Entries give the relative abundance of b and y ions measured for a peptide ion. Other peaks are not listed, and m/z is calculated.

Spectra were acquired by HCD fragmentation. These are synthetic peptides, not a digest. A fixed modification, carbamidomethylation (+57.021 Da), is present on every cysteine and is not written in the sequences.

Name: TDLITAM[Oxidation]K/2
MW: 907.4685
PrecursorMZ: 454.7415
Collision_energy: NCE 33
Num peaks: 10
147.113 919 y1
217.082 57 b2
294.148 199 y2
330.166 274 b3
404.218 115 y7^2
443.250 427 b4
544.298 71 b5
615.335 75 b6
692.401 999 y6
807.428 309 y7

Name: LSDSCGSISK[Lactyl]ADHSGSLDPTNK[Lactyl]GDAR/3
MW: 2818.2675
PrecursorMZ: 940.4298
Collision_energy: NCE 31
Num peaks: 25
175.119 275 y1
201.123 372 b2
246.156 411 y2
316.150 137 b3
403.182 278 b4
418.204 26 y4
465.736 74 y8^2
523.249 15 y9^2
618.321 27 y5
620.234 12 b6
623.307 79 y11^2
833.411 66 y7
856.895 29 y16^2
930.464 999 y8
956.953 240 y17^2
1000.469 196 y18^2
1045.491 350 y9
1057.011 104 y19^2
1100.527 94 y20^2
1129.038 647 y21^2
1158.575 15 y10
1230.053 32 b23^2
1302.628 126 y12
1389.661 133 y13
1526.719 61 y14

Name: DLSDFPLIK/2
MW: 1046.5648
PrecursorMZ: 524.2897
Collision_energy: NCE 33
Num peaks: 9
147.113 209 y1
229.118 353 b2
260.197 171 y2
316.150 40 b3
373.281 40 y3
470.334 591 y4
617.402 449 y5
732.429 174 y6
819.461 999 y7